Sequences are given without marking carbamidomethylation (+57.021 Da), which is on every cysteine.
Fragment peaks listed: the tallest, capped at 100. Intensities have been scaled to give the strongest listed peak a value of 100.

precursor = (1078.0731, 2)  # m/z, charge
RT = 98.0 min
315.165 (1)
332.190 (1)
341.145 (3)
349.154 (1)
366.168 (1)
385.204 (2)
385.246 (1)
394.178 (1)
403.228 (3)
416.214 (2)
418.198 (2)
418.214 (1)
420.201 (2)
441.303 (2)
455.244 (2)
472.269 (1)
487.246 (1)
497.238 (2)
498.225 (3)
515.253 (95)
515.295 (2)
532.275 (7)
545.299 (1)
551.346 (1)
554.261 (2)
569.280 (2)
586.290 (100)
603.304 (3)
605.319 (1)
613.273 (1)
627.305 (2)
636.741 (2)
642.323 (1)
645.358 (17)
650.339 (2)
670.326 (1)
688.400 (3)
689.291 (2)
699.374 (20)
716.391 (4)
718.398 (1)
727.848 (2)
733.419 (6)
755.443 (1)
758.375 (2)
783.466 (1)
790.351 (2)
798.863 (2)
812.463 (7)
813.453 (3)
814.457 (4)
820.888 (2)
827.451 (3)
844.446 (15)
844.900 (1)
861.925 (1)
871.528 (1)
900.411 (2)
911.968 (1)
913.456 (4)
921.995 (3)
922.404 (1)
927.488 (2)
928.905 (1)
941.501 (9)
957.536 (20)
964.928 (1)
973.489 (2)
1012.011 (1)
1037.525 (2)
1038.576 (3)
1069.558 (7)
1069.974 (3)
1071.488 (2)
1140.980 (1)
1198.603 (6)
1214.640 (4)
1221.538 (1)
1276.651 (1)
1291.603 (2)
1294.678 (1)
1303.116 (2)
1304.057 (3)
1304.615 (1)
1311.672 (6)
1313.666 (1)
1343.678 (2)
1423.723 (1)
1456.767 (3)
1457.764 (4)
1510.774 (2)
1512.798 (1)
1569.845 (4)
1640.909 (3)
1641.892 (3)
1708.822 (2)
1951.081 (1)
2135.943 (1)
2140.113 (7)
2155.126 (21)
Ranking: {"EAIFALAQIEQELIAPENR": "highly likely, 95%"}
PTMs: none | Monoisotopic mass: 2154.1321 Da | Error: -0.2 ppm | Matched intensity: 73% | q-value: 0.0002 | Protein match: D-tagatose-1,6-bisphosphate aldolase subunit GatZ (gatZ, Q8X7H4) | Observed mass: 2154.132 Da
Fragment assignments: 418.198 is y3; 515.253 is y4; 586.290 is y5; 699.374 is y6; 812.463 is y7; 941.501 is y8; 1069.558 is y9; 1198.603 is y10; 1311.672 is y11; 1510.774 is y13; 532.275 is b5; 645.358 is b6; 716.391 is b7; 844.446 is b8; 957.536 is b9; 1214.640 is b11; 1343.678 is b12; 1456.767 is b13; 1569.845 is b14; 1640.909 is b15; 497.238 is y4-H2O; 498.225 is y4-NH3; 1294.678 is y11-NH3; 688.400 is a7; 2155.126 is prec; 341.145 is internal PEN; 1457.764 is b13 isotope

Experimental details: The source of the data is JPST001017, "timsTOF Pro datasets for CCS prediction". Sample source (organism): Escherichia coli. Tryptic digest of Escherichia coli proteins was fractionated by strong cation exchange (SCX) StageTips and measured on a trapped ion mobility instrument. The data serve to test a model that predicts peptide collision cross section (CCS) values. Recorded for this sample: run type: fraction series; extract: tryptic digest, SCX StageTip fractionation; fraction: SCX fraction 2. The digesting enzyme was trypsin. Instrument of acquisition: timsTOF Pro.